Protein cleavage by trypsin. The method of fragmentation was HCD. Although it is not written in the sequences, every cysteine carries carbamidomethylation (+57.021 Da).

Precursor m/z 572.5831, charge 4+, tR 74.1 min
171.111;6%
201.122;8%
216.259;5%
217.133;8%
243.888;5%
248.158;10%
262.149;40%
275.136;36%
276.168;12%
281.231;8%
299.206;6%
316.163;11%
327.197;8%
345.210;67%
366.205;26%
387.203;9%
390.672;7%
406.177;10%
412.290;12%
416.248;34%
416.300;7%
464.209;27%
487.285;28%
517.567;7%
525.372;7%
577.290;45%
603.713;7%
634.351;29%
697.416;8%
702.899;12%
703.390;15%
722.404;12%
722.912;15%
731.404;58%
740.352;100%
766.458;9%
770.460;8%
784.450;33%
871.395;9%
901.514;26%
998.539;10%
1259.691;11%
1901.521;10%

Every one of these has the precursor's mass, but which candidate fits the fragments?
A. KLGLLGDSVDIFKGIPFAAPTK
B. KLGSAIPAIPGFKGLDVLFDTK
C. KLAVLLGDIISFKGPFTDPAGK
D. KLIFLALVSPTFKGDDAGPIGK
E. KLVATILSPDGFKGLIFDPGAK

Choice A (KLGLLGDSVDIFKGIPFAAPTK). Match counts for b and y ions: 16 for A, 3 for B, 2 for C, 0 for D and 2 for E.

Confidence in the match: very high, 99%
What each peak is:
- 171.111: int. LG
- 248.158: y2
- 276.168: int. FK
- 299.206: b3
- 316.163: int. PFA
- 327.197: y3-H2O
- 345.210: y3
- 366.205: y7²⁺
- 387.203: int. PFAA
- 412.290: b4
- 416.248: y4
- 487.285: y5
- 525.372: b5
- 634.351: y6
- 697.416: b7
- 702.899: y13²⁺
- 722.404: b14²⁺
- 722.912: b14²⁺ 13C
- 731.404: y7
- 784.450: b8
- 901.514: y9
- 998.539: b10